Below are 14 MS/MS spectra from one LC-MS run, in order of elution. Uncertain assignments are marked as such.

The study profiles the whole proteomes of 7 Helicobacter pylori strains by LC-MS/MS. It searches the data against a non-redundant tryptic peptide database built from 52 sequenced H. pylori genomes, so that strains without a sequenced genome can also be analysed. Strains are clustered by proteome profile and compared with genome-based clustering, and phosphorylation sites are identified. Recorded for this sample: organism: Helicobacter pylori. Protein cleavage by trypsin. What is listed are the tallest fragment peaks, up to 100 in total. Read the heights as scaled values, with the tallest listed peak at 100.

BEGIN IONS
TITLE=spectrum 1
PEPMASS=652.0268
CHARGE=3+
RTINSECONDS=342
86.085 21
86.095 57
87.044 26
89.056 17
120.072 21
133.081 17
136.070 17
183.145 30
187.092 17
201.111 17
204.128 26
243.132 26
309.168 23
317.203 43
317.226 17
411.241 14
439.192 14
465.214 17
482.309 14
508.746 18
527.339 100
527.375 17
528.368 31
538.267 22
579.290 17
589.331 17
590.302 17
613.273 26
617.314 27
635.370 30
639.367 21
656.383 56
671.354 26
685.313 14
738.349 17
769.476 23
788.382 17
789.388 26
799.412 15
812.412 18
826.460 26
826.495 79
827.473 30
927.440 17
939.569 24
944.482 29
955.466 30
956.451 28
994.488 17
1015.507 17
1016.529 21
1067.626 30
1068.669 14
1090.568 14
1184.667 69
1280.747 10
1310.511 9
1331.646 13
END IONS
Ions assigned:
204.128  y1
527.339  y4
656.383  y5
769.476  y6
826.495  y7
939.569  y8
1067.626  y10
617.314  b6
788.382  b8
944.482  b10
1015.507  b11
639.367  y5-NH3
927.440  b10-NH3
589.331  a6
86.095  immonium L/I
Potential peptides:
#1 IALDFGNGVGALGLEPILK[Carbamidomethyl] (very low, 35%)

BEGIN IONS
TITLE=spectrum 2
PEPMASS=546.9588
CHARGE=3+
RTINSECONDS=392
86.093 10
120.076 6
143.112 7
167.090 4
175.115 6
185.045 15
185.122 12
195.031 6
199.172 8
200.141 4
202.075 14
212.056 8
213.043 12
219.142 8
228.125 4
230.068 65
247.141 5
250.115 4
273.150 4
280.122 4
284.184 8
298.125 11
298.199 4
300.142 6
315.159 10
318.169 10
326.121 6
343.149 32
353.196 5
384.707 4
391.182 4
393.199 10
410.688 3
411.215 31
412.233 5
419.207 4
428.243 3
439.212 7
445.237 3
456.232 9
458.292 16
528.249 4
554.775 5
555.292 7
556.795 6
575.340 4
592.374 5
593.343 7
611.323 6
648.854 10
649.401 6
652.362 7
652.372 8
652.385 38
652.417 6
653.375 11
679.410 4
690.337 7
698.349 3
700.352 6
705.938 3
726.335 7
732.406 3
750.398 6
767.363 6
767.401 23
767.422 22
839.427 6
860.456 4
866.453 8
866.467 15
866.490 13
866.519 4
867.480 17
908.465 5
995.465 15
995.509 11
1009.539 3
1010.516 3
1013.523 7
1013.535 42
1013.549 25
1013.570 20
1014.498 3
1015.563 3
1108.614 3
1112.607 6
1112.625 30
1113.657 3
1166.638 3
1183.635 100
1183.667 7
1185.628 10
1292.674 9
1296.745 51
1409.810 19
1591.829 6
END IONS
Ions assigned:
652.385  y5
767.422  y6
866.490  y7
1013.549  y8
1112.625  y9
1183.667  y10
1296.745  y11
1409.810  y12
750.398  y6-NH3
1166.638  y10-NH3
439.212  b4-NH3
Potential peptides:
#1 DNLIAVFVDH[Carbamidomethyl]GLLR (moderate, 70%)

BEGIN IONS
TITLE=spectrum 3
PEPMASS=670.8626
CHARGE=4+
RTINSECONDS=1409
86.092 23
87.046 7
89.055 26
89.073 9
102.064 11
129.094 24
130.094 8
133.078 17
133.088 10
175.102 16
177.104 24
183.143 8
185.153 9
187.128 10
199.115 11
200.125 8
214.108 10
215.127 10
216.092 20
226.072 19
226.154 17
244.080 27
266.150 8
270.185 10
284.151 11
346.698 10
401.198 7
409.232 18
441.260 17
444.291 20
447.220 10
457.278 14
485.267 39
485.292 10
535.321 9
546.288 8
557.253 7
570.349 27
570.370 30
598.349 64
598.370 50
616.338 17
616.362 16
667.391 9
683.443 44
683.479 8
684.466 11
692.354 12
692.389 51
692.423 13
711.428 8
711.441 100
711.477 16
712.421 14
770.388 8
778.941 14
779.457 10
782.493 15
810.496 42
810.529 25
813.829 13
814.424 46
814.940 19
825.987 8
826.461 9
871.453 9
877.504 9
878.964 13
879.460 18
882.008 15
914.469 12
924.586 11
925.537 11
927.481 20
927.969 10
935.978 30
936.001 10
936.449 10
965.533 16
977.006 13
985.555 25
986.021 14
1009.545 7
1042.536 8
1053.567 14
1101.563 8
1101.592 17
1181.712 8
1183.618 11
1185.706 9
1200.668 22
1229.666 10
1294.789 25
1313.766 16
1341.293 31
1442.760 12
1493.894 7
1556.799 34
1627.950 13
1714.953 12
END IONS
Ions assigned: none
Potential peptides: unidentified

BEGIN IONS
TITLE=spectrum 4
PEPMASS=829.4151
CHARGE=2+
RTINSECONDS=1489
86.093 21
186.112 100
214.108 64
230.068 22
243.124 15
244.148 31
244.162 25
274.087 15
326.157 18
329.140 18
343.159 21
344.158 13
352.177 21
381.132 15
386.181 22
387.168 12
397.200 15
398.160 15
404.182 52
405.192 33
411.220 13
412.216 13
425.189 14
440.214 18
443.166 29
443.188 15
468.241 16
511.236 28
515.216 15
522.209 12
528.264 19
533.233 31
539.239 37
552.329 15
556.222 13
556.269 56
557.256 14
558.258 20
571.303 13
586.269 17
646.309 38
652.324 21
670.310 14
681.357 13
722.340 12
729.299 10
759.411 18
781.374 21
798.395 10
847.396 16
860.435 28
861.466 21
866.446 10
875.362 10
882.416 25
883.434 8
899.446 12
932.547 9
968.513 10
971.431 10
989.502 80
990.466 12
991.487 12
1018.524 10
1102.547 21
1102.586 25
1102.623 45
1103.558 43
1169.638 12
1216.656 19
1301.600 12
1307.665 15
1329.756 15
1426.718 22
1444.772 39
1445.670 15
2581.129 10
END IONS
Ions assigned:
244.162  y2
533.233  y4
759.411  y6
989.502  y8
1102.586  y9
329.140  b3
443.188  b4
556.269  b5
798.395  b7
899.446  b8
387.168  y3-NH3
1426.718  y12-H2O
539.239  b5-NH3
652.324  b6-NH3
781.374  b7-NH3
882.416  b8-NH3
343.159  internal DNL
Potential peptides:
#1 [Carbamidomethyl]-GVDNLLETLLEC[Carbamidomethyl]PK (moderate, 70%)

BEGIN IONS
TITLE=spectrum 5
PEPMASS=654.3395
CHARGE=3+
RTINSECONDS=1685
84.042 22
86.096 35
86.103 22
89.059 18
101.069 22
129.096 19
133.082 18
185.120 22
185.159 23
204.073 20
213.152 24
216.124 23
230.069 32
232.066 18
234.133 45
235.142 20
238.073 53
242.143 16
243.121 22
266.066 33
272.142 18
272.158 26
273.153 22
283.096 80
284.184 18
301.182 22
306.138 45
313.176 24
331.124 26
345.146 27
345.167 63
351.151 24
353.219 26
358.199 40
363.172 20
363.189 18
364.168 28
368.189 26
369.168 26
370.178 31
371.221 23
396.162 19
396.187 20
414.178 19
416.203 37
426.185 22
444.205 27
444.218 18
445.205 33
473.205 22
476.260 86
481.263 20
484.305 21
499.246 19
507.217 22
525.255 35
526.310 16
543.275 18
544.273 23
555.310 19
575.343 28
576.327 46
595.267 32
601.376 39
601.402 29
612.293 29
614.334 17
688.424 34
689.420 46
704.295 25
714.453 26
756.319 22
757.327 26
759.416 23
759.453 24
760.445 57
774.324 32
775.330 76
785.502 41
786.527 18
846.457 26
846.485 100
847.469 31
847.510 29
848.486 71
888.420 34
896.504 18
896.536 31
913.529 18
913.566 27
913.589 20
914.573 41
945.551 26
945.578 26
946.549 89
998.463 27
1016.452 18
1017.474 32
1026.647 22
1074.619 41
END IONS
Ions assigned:
363.189  y3
575.343  y5
688.424  y6
759.453  y7
846.485  y8
945.551  y9
331.124  b4
444.205  b5
543.275  b6
998.463  b10-NH3
86.096  immonium L/I
101.069  immonium Q
946.549  y9 iso1
Potential peptides:
#1 TGDGLVC[Carbamidomethyl]ALQVSALVLESK picked at isotope +1 (low, 55%)
#2 TGDGLVC[Carbamidomethyl]ALQ[Deamidated]VSALVLESK (very low, 25%)

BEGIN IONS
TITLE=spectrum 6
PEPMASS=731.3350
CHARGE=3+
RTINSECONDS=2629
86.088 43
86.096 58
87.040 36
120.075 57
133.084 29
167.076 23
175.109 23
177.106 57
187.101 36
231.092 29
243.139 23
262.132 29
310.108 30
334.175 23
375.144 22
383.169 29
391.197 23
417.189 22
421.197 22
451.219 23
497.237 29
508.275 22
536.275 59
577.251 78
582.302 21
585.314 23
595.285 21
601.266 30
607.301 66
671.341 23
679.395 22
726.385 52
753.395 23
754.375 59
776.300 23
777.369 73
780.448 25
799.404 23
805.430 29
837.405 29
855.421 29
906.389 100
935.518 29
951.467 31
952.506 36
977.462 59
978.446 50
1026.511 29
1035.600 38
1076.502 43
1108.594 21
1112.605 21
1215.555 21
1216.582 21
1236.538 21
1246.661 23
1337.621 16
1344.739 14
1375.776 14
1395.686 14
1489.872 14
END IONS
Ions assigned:
391.197  y3
577.251  y5
777.369  y7
906.389  y8
977.462  y9
1076.502  y10
1236.538  y11
1337.621  y12
310.108  b2
536.275  b4
607.301  b5
754.375  b6
855.421  b7
1215.555  b10
837.405  b7-H2O
726.385  a6
86.096  immonium L/I
Potential peptides:
#1 H[Carbamidomethyl]DLIAFTTC[Carbamidomethyl]VAESLGEESR (low, 40%)
#2 [Carbamidomethyl]-HDLIAFTTC[Carbamidomethyl]VAESLGEESR (very low, 20%)
#3 HD[Carbamidomethyl]LIAFTTC[Carbamidomethyl]VAESLGEESR (very low, 10%)

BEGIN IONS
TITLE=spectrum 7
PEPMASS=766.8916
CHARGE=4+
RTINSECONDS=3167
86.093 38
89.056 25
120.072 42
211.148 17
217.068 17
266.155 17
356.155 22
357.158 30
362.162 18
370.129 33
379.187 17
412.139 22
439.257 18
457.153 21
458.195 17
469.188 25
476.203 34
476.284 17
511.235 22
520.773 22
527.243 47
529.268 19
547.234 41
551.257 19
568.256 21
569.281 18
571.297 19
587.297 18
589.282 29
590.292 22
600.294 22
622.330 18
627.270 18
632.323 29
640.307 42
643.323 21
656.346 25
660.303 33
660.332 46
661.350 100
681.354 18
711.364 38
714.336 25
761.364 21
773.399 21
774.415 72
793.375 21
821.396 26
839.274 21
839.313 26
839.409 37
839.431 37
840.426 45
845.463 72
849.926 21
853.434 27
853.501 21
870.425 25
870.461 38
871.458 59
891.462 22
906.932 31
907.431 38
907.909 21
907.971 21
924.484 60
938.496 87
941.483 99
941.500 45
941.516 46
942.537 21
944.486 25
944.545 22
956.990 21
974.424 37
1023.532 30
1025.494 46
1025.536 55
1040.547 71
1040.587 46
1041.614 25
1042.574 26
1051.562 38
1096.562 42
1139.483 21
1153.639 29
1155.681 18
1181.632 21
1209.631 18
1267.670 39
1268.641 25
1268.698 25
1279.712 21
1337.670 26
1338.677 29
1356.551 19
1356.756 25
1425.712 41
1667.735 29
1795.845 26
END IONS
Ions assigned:
527.243  y4
711.364  y6
839.431  y8
938.496  y9
1051.562  y10
1267.670  y12
1338.677  y13
1425.712  y14
906.932  y19 2+
660.332  b6
870.461  b8
941.516  b9
1040.587  b10
1153.639  b11
622.330  y5-H2O
661.350  y13-NH3 2+
840.426  y18-H2O 2+
1795.845  y19-NH3
853.434  b8-NH3
924.484  b9-NH3
1023.532  b10-NH3
86.093  immonium L/I
907.431  y19 2+ iso1
Potential peptides:
#1 APYTNLPIAVLVN[Deamidated]GGSASASEIVAGALQDHK (moderate, 65%)

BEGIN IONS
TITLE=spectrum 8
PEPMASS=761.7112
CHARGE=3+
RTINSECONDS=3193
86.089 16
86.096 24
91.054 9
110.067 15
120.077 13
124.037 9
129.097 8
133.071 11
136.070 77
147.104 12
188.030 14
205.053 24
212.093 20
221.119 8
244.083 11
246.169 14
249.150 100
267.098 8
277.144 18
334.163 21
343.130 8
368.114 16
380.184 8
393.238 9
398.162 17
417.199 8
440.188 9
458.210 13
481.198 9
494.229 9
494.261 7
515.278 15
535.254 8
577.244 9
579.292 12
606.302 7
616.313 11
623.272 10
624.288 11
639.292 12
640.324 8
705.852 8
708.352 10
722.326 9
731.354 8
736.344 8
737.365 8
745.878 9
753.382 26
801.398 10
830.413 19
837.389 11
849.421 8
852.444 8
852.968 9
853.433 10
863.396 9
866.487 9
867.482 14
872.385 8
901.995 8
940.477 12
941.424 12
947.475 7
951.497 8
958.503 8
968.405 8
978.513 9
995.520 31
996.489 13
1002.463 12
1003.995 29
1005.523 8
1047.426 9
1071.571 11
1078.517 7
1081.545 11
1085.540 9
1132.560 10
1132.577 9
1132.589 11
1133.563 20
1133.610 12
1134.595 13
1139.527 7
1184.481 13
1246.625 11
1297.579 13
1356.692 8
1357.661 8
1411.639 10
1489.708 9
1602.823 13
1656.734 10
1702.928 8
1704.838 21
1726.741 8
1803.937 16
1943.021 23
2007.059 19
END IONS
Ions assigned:
753.382  y6
866.487  y7
995.520  y8
1132.577  y9
1489.708  y12
1602.823  y13
852.444  y14 2+
1003.995  y17 2+
1085.540  y18 2+
978.513  y8-NH3
1356.692  y11-H2O
1357.661  y11-NH3
1133.563  b10-H2O
86.096  immonium L/I
Potential peptides:
#1 LYGM[Oxidation]VTLDQ[Deamidated]IHEIMQTFVK (moderate, 75%)

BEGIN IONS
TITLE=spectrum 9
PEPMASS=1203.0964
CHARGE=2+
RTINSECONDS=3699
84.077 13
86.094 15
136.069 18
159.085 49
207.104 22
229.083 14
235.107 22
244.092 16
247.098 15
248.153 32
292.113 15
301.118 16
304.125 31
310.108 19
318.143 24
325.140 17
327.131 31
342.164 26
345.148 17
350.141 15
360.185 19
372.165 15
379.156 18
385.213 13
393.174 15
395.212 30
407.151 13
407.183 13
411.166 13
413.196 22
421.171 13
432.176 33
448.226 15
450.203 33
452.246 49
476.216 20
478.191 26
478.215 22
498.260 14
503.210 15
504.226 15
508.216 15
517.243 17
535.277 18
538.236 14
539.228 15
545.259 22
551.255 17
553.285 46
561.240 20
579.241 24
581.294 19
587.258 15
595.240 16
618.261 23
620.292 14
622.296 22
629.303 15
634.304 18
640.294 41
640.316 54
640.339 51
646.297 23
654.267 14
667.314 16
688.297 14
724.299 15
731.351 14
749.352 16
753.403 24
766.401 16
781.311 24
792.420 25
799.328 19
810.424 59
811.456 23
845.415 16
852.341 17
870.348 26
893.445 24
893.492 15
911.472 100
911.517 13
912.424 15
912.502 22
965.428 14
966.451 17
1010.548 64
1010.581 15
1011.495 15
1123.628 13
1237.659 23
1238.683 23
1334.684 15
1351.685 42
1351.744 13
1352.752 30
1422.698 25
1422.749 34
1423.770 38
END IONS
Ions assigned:
452.246  y4
553.285  y5
640.339  y6
753.403  y7
810.424  y8
911.472  y9
1010.548  y10
1123.628  y11
1237.659  y12
1351.744  y13
1422.749  y14
235.107  b2
478.215  b4
799.328  b7
535.277  y5-H2O
792.420  y8-H2O
1334.684  y13-NH3
561.240  b5-H2O
724.299  b6-H2O
781.311  b7-H2O
965.428  b9-H2O
379.156  internal GTYG
393.174  internal TYGA
508.216  internal YWGT
86.094  immonium L/I
Potential peptides:
#1 AYWGTYGALANNIVTGLSTGFTK (moderate, 75%)

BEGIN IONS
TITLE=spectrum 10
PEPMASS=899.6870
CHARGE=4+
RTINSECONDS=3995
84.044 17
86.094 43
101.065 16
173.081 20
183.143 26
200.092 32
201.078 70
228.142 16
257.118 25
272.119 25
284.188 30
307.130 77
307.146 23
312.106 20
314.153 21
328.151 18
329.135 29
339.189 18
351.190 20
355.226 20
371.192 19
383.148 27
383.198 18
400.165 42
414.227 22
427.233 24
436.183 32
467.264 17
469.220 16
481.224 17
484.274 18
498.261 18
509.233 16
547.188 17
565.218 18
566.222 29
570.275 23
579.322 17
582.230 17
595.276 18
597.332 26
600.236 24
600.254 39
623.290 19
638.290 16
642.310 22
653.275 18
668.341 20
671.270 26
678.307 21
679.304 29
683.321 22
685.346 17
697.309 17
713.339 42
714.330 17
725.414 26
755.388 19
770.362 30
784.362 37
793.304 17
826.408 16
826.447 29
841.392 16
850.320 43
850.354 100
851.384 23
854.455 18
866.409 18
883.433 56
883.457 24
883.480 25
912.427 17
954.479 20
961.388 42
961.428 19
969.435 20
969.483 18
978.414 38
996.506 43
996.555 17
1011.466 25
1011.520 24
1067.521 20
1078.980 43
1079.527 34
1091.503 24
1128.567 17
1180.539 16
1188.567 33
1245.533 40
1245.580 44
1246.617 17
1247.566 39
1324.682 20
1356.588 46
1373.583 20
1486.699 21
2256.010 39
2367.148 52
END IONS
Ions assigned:
307.146  y2
436.183  y3
565.218  y4
678.307  y5
850.354  y7
978.414  y8
1091.503  y9
1188.567  y10
1245.580  y11
623.290  y11 2+
1486.699  y13
1011.520  b19 2+
961.388  y8-NH3
1356.588  y12-NH3
2367.148  y21-H2O
84.044  immonium E-H2O
86.094  immonium L/I
566.222  y4 iso1
Potential peptides:
#1 ANAQAEILSLAQQVADNFHSIQGPIQGDLEEC[Carbamidomethyl]K picked at isotope +1 (moderate, 65%)
#2 ANAQAEILSLAQQVADN[Deamidated]FHSIQGPIQGDLEEC[Carbamidomethyl]K (very low, 5%)
#3 AN[Deamidated]AQAEILSLAQQVADNFHSIQGPIQGDLEEC[Carbamidomethyl]K (very low, 5%)

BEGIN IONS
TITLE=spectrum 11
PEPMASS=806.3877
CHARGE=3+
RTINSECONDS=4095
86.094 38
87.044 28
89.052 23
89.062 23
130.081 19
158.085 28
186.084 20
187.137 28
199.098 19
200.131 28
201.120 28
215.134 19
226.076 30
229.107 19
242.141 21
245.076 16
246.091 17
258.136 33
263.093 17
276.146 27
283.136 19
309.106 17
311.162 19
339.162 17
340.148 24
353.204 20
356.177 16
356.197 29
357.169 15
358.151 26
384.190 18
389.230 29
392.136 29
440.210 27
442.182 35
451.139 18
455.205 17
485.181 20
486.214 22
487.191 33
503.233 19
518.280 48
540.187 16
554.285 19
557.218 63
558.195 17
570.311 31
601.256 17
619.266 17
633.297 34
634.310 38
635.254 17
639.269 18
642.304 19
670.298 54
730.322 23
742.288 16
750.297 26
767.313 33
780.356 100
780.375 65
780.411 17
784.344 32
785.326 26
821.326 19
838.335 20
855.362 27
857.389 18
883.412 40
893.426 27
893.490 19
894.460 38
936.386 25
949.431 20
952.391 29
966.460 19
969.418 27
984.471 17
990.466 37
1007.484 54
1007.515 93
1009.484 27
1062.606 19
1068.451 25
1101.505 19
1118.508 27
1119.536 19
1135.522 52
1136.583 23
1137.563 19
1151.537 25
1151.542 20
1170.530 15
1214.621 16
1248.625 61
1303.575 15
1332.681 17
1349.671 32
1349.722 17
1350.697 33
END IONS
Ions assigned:
276.146  y2
389.230  y3
518.280  y4
633.297  y5
780.375  y6
1007.484  y8
1248.625  y10
1349.671  y11
186.084  b2
283.136  b3
384.190  b4
742.288  b7
855.362  b8
969.418  b9
258.136  y2-H2O
990.466  y8-NH3
1118.508  y9-NH3
838.335  b8-NH3
952.391  b9-NH3
1151.537  b11-H2O
670.298  internal PTNEDL
86.094  immonium L/I
Potential peptides:
#1 NAPTNEDLNVTLQNIFN[Deamidated]EIEK (high, 95%)
PTMs: deamidation on N17; Elemental formula: C104H165N27O39; Bond coverage: 14 of 20

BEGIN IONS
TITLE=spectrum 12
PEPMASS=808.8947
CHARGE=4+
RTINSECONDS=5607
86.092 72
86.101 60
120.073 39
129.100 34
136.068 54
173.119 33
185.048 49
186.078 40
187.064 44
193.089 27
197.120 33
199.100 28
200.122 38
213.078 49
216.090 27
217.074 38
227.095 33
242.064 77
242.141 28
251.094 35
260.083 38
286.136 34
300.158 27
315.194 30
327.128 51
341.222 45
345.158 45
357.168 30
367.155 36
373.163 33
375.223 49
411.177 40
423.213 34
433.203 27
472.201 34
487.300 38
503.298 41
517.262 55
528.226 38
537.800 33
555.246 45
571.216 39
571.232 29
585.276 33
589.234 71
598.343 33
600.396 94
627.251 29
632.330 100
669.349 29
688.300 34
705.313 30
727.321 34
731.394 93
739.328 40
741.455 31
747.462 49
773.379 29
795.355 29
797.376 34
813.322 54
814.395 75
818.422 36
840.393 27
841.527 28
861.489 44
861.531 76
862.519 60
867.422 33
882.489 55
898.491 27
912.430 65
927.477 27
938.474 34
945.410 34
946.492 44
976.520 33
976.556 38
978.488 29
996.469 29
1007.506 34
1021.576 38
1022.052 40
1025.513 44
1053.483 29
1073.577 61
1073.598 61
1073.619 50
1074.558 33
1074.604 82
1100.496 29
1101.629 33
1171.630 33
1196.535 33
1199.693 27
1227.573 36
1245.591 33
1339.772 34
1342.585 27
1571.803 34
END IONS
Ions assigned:
503.298  y4
632.330  y5
731.394  y6
300.158  b3
357.168  b4
472.201  b5
585.276  b6
867.422  b24 3+
Potential peptides:
#1 DAIGDLFSQIIESAHTEEELSSKVEQLSR picked at isotope +1 (low, 60%)
#2 DSGLDTVSVTDC[Carbamidomethyl]HIVLGYLNPDNFLGGLIK (very low, 15%)

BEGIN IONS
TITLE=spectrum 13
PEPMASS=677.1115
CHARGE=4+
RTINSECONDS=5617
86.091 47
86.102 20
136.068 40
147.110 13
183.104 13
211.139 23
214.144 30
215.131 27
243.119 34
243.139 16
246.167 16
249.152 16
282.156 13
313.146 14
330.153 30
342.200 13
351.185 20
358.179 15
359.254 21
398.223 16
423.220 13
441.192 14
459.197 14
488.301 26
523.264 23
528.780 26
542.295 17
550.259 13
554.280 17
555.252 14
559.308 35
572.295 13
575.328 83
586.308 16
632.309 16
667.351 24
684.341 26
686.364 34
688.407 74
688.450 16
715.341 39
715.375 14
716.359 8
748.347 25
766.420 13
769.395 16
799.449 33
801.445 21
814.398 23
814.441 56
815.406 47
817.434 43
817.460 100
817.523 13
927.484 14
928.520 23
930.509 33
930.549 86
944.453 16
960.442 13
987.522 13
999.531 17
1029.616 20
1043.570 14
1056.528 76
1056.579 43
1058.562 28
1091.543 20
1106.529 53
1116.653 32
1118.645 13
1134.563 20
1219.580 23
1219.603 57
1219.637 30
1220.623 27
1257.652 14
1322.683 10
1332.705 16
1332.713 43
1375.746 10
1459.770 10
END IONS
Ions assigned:
147.110  y1
488.301  y4
817.460  y7
930.549  y8
1029.616  y9
1116.653  y10
715.375  b6
358.179  b6 2+
814.441  b7
528.780  b9 2+
1219.637  b10
1332.705  b11
799.449  y7-H2O
686.364  b12-H2O 2+
342.200  internal EVL
Potential peptides:
#1 [Carbamidomethyl]-AISKEEVLEYIGSLSVLELSELVK (very low, 25%)
#2 AISKE[Carbamidomethyl]EVLEYIGSLSVLELSELVK (very low, 5%)

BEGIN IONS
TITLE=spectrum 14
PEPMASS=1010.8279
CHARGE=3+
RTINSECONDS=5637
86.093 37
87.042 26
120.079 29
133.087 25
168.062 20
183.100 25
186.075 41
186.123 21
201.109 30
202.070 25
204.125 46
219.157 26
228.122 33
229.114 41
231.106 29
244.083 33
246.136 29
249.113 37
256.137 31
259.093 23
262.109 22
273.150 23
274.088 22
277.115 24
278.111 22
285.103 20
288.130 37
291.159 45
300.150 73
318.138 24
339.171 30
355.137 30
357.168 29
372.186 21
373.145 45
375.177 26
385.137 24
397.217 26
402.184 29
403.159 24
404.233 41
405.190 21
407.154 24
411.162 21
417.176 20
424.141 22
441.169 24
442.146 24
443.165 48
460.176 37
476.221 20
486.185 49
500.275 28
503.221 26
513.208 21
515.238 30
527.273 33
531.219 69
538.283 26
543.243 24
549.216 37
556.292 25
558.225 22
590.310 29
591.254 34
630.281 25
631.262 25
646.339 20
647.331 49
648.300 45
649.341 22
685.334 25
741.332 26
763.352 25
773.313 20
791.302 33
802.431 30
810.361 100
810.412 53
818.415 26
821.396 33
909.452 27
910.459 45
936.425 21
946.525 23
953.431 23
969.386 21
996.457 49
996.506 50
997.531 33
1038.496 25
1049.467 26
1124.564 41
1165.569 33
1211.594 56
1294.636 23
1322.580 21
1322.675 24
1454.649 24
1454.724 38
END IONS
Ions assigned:
291.159  y2
647.331  y5
810.412  y6
909.452  y7
996.506  y8
1124.564  y9
1211.594  y10
1454.649  y12
277.115  b2
648.300  b6
953.431  b9
1165.569  b11
186.123  y1-H2O
273.150  y2-H2O
373.145  b3-H2O
460.176  b4-H2O
531.219  b5-H2O
630.281  b6-H2O
631.262  b6-NH3
936.425  b9-NH3
372.186  internal NSAV
407.154  internal YNE
86.093  immonium L/I
120.079  immonium F
Potential peptides:
#1 EFNSAVFTGLVQGIIDQSQSVYNELSK[Carbamidomethyl] (very low, 20%)
#2 EFNSAVFTGLVQGIIDQSQSVYNE[Carbamidomethyl]LSK (very low, 15%)